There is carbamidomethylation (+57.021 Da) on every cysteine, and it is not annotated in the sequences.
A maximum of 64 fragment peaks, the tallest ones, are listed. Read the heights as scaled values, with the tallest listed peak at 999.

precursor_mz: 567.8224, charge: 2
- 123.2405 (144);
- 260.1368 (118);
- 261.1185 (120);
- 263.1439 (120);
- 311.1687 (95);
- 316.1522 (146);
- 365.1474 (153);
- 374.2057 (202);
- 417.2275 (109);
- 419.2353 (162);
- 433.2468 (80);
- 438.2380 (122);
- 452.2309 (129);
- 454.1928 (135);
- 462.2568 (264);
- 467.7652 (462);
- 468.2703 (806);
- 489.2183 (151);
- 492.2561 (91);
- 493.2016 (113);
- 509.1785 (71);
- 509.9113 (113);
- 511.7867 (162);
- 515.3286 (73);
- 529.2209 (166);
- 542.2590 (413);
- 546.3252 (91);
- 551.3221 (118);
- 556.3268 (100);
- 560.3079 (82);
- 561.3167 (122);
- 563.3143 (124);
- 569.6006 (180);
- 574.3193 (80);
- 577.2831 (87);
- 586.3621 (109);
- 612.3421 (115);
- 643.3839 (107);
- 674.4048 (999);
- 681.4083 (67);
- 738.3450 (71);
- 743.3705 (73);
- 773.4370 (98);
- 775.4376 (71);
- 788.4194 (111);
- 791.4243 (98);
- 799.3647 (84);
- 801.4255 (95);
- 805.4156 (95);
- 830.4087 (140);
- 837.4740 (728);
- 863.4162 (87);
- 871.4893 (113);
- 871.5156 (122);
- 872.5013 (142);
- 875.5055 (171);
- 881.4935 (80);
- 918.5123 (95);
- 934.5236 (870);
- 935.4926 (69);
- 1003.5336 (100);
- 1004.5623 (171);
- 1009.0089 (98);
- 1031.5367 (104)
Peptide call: ISPYLVTVDK
Probability correct: 0.99
PTMs: none; Monoisotopic mass: 1133.6332 Da; Precursor mass error: -2.6 ppm; Matched intensity: 38%; Bonds covered: 5 of 9; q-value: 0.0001
Identified fragments: 316.1522 -> internal TVD, 374.2057 -> internal PYL, 419.2353 -> y7^2+, 462.2568 -> y4, 467.7652 -> y8^2+, 546.3252 -> a5, 561.3167 -> y5, 574.3193 -> b5, 674.4048 -> y6, 837.4740 -> y7, 934.5236 -> y8, 1003.5336 -> y9-H2O

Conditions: Biological source: Flavobacterium johnsoniae. Sample details: medium: CYE medium. The proteins had been digested by trypsin. Acquisition was done on timsTOF Pro.